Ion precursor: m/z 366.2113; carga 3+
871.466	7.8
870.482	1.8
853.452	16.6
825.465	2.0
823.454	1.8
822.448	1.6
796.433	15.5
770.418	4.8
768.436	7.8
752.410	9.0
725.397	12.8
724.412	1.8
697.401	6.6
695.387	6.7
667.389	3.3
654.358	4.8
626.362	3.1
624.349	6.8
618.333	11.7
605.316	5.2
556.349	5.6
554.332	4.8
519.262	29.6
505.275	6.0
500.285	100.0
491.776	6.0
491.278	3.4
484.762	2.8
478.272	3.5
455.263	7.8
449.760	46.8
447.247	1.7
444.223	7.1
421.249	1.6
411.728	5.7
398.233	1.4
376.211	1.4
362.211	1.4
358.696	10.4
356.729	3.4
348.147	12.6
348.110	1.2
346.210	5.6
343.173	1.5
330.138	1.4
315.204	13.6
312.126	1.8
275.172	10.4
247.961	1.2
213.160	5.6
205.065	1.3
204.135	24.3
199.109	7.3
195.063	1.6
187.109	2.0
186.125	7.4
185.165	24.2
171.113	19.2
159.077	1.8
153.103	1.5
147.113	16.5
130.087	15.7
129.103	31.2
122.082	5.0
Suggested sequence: PTGERPLAAGK
Confidence in the match: confident, 99%
Modified residues: none; Theoretical neutral mass: 1095.6037 Da; Error: +7.7 ppm; Share of listed intensity explained: 55%; Source protein: Myosin light chain kinase 2, skeletal/cardiac muscle (MYLK2, Q9H1R3); Observed mass: 1095.612 Da; Order not shown by the fragments: P6-L7
What each peak is: y10 2+ 500.285 | y9 2+ 449.760 | y1-H2O 129.103 | y2 204.135 | a2 171.113 | y1 147.113 | y1-NH3 130.087 | y3 275.172 | y2-H2O 186.125 | b2 199.109 | int TGER 444.223 | y10-NH3 2+ 491.776 | b8 2+ 411.728 | y4 346.210 | y6 556.349 | y7 2+ 356.729 | y10-H2O 2+ 491.278 | y2-NH3 187.109 | int TG 159.077 | b9 2+ 447.247 | y8 2+ 421.249 | b8 822.448 | int GER 343.173 | b7 2+ 376.211

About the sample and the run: Source species: Homo sapiens. Which fragmentation method? HCD.